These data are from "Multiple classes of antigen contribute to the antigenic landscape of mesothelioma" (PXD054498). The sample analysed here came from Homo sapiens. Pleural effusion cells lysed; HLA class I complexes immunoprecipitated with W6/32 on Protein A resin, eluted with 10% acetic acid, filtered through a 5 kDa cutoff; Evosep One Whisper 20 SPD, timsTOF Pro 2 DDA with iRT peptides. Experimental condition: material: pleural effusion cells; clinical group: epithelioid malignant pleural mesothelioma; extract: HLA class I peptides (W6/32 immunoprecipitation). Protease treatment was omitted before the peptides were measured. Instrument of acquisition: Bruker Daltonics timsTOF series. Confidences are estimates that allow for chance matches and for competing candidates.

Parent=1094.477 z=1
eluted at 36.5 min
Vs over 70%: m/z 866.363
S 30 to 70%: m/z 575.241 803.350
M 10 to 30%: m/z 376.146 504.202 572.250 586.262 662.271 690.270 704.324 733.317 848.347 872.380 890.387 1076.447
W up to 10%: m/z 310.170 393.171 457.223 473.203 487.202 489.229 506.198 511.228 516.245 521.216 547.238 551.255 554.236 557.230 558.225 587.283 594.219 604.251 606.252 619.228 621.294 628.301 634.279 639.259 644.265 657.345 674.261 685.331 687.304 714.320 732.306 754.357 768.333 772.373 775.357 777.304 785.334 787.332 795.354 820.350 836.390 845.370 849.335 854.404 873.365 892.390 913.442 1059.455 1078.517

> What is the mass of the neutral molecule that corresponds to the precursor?
A neutral mass of 1093.470 Da follows from (m/z − 1.00728) × 1.

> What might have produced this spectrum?
  DLPYDQASW (99%)

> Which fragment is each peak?
int(PYD) 376.146; y4-H2O+ 473.203; b4+ 489.229; int(PYDQ) 504.202; int(PYDQA) 575.241; b5-H2O+ 586.262; b5+ 604.251; y5+ 606.252; int(PYDQAS) 662.271; a6+ 704.324; b6-H2O+ 714.320; b6+ 732.306; a7+ 775.357; b7-H2O+ 785.334; b7+ 803.350; y7-H2O+ 848.347; y7-NH3+ 849.335; y7+ 866.363; b8-H2O+ 872.380; b8-NH3+ 873.365; b8+ 890.387; precursor-H2O+ 1076.447

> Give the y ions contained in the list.
y5 and y7.

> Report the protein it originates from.
Chromodomain-helicase-DNA-binding protein 4 (CHD4, Q14839), residues 646 to 654.